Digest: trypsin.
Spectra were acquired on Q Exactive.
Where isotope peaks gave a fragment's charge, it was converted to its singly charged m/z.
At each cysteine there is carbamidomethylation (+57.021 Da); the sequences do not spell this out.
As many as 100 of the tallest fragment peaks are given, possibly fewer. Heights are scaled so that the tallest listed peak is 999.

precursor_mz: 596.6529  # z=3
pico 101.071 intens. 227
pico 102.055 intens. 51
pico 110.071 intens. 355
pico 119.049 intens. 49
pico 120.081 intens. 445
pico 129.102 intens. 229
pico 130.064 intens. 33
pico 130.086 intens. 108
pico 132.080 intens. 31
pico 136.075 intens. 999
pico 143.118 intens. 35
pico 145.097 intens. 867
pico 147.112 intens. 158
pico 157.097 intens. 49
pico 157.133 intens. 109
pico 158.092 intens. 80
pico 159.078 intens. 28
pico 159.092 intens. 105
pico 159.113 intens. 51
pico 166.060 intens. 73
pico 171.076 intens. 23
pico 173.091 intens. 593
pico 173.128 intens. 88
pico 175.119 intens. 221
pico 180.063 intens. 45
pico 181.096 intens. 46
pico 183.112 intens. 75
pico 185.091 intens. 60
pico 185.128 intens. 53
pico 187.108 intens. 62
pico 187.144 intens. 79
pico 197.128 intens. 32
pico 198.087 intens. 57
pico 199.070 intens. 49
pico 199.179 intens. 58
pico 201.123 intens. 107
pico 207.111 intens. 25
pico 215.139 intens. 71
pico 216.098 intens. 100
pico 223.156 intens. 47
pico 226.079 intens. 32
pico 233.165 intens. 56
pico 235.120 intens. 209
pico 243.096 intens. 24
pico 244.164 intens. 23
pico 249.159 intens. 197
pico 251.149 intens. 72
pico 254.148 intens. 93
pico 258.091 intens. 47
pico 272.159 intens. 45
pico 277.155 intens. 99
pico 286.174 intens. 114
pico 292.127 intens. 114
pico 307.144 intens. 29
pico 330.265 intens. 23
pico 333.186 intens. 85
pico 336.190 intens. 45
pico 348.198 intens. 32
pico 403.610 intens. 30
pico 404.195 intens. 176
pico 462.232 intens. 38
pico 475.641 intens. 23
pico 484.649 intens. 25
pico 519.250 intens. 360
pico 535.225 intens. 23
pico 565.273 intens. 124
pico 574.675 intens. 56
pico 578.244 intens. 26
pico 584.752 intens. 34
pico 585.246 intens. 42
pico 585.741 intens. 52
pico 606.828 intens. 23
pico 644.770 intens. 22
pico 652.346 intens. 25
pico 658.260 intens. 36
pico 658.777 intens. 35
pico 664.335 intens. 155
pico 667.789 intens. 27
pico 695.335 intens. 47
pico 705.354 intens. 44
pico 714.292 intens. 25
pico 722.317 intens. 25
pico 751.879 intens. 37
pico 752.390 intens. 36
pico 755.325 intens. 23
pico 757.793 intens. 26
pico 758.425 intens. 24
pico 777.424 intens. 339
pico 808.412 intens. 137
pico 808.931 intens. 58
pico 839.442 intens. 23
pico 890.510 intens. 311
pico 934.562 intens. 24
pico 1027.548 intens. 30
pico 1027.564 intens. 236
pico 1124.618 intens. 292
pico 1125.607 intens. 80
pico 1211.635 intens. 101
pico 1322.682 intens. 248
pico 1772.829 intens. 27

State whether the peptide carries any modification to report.
None.

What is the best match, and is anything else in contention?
{"TALYQSPHLLVFNER": "99%"}

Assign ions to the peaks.
y1 +R 175.119 | y4 +FNE 565.273 | y6 +LV 777.424 | y7 +L 890.510 | y8 +H 1027.564 | y10 +SP 1211.635 | y12^2+ +YQ 751.879 | b2 +TA 173.091 | b3 +L 286.174 | b6 +YQS 664.335 | b10 1124.618 | y1-NH3 158.092 | y11-NH3 1322.682 | a2 145.097 | internal-SP-CO 157.097 | internal-AL-CO 157.133 | internal-SP 185.091 | internal-AL 185.128 | internal-QS-H2O 198.087 | internal-QS 216.098 | internal-HL-CO 223.156 | internal-PH 235.120 | internal-LY-CO 249.159 | internal-HL 251.149 | internal-LY 277.155 | internal-YQ 292.127 | Q immonium 101.071 | E immonium 102.055 | H immonium 110.071 | F immonium 120.081 | Y immonium 136.075

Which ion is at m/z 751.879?
You are looking at y12^2+ at m/z 751.879, which corresponds to the last 12 residues (YQSPHLLVFNER), charge 2+.

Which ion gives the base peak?
The identity of the m/z 136.075 peak is Y immonium: the immonium ion of tyrosine.

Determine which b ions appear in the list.
b2, b3, b6 and b10.